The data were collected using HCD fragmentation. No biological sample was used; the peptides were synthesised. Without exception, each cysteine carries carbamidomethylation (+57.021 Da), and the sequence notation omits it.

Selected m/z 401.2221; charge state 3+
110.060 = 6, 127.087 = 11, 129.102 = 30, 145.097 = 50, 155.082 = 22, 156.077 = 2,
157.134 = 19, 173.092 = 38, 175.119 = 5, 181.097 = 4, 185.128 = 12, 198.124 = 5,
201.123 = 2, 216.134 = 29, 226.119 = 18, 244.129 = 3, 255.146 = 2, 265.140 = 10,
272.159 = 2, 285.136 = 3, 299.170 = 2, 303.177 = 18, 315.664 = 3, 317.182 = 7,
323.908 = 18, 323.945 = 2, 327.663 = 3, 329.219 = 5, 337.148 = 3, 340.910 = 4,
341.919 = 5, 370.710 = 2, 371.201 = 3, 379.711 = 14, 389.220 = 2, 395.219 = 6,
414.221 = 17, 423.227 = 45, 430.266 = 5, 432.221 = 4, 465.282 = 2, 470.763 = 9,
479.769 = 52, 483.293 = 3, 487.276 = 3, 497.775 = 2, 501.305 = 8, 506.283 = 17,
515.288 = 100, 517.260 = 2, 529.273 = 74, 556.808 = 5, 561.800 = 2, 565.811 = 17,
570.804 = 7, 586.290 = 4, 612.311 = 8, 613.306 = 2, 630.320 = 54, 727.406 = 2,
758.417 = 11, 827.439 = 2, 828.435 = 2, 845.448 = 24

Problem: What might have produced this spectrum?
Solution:
* ATALSKTPEQR: 99%

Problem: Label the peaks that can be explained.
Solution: 145.097 [a2]; 155.082 [b2-H2O]; 157.134 [int(AL-CO)]; 173.092 [b2]; 175.119 [y1]; 185.128 [int(AL)]; 201.123 [int(LS)]; 216.134 [a3]; 226.119 [b3-H2O]; 244.129 [b3]; 265.140 [y4++]; 272.159 [int(ALS)]; 299.170 [int(SKT-H2O)]; 303.177 [y2]; 315.664 [y5++]; 317.182 [int(SKT)]; 329.219 [int(LSK)]; 370.710 [y6-H2O++]; 371.201 [y6-NH3++]; 379.711 [y6++]; 395.219 [prec-H2O+++]; 414.221 [y7-H2O++]; 423.227 [y7++]; 430.266 [int(LSKT)]; 432.221 [y3]; 470.763 [y8-H2O++]; 479.769 [y8++]; 506.283 [y9-H2O++]; 515.288 [y9++]; 529.273 [y4]; 556.808 [y10-H2O++]; 565.811 [y10++]; 612.311 [y5-H2O]; 630.320 [y5]; 758.417 [y6]; 827.439 [y7-H2O]; 828.435 [y7-H2O 13C]; 845.448 [y7]

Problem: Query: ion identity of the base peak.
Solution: The ion at m/z 515.288 is y9++, corresponding to the last 9 residues (ALSKTPEQR), charge 2+.

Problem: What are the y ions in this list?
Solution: y1, y2, y3, y4, y5, y6, y7, y8, y9 and y10.

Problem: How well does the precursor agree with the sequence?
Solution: Calculated m/z 401.2227 implies an error of -1.5 ppm.

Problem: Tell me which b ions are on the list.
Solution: b2 and b3.